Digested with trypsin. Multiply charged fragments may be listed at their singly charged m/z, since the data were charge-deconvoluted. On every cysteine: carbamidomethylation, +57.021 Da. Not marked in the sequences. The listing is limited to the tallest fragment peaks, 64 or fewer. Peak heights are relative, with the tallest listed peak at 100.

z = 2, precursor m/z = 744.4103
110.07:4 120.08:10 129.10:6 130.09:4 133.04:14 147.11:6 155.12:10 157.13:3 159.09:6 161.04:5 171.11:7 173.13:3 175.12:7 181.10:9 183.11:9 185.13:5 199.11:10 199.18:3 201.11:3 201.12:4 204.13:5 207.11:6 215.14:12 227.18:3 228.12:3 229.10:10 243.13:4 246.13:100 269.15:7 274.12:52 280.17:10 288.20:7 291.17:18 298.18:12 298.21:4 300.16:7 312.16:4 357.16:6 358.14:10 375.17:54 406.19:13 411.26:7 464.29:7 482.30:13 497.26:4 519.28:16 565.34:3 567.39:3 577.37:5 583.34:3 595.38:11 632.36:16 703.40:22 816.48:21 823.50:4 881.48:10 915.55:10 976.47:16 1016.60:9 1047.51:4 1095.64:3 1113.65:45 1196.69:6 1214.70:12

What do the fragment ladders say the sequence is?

The neutral mass is 1486.806 Da for the 2+ precursor at m/z 744.4103.

y ions read from the C-terminal end; the starting point is water plus a proton (19.018):
y1 147.11: +128.09 = K
y2 204.13: +57.02 = G
y3 291.17: +87.04 = S
y4 406.19: +115.02 = D
y5 519.28: +113.09 = L/I
y6 632.36: +113.08 = L/I
y7 703.40: +71.04 = A
y8 816.48: +113.08 = L/I
y9 915.55: +99.07 = V
y10 1016.60: +101.05 = T
y11 1113.65: +97.05 = P
y12 1214.70: +101.05 = T
How far from the last y ion to MH+? 273.11 = possibly C(+57.02) + L/I, or S + W

For the b series, read from the N-terminus and start from a proton (1.007):
b2 274.12: +273.11 = possibly C(+57.02) + L/I, or S + W
b3 375.17: +101.05 = T

That gives [273.11 Da]TPTVLALLDSGK; these steps do not settle the rest. I and L are not distinguished.

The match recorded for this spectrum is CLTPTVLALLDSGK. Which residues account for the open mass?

273.11 = C[Carbamidomethyl]L (calculated 273.115)
The peptide's calculated mass is 1486.807 Da.

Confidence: 99%
Assigned peaks: 129.10 is y1-H2O; 130.09 is y1-NH3; 133.04 is a1; 147.11 is y1; 157.13 is int. LA-CO; 171.11 is int. TP-CO; 173.13 is int. TV-CO; 181.10 is int. TP-H2O; 183.11 is int. TV-H2O; 185.13 is int. LA; 199.11 is int. TP; 199.18 is int. LL-CO; 201.12 is int. TV; 204.13 is y2; 215.14 is int. LT; 227.18 is int. LL; 246.13 is a2; 274.12 is b2; 280.17 is int. PTV-H2O; 291.17 is y3; 298.18 is int. PTV; 298.21 is int. LAL; 300.16 is int. TPT; 357.16 is b3-H2O; 375.17 is b3; 406.19 is y4; 411.26 is int. PTVL; 482.30 is int. PTVLA; 519.28 is y5; 595.38 is int. PTVLAL; 632.36 is y6; 703.40 is y7; 816.48 is y8; 915.55 is y9; 1016.60 is y10; 1095.64 is y11-H2O; 1113.65 is y11; 1196.69 is y12-H2O; 1214.70 is y12